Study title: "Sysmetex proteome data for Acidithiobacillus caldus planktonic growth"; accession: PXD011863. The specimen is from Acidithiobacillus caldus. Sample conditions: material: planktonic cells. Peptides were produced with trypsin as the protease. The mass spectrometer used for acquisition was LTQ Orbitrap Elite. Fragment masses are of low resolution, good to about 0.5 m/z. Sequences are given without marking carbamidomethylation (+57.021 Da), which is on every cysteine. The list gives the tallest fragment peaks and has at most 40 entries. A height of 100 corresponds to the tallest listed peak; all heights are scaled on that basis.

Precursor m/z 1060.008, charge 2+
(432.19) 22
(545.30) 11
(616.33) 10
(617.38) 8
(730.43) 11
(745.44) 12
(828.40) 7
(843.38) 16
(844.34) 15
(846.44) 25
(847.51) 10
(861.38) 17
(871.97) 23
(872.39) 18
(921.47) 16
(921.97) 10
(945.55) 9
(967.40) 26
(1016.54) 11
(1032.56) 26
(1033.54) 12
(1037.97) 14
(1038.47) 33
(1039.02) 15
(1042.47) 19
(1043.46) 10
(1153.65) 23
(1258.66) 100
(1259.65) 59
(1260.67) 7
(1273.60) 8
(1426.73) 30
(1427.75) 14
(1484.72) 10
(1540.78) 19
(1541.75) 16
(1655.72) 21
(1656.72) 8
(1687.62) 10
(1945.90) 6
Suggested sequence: YNVSN(deam)GGPAPESVTEAIWAR - about even, 40% / something unlisted - about even, 60%
Fragment ions:
  432.19 y3
  545.30 y4
  616.33 y5
  745.44 y6
  846.44 y7
  945.55 y8
  1032.56 y9
  1258.66 y11
  1426.73 y13
  1540.78 y15
  1655.72 y16
  871.97 y17++
  921.47 y18++
  861.38 b9
  1273.60 b13
  843.38 b9-H2O
  847.51 y7 isotope
  1033.54 y9 isotope
  1259.65 y11 isotope
  1427.75 y13 isotope
  1541.75 y15 isotope
  1656.72 y16 isotope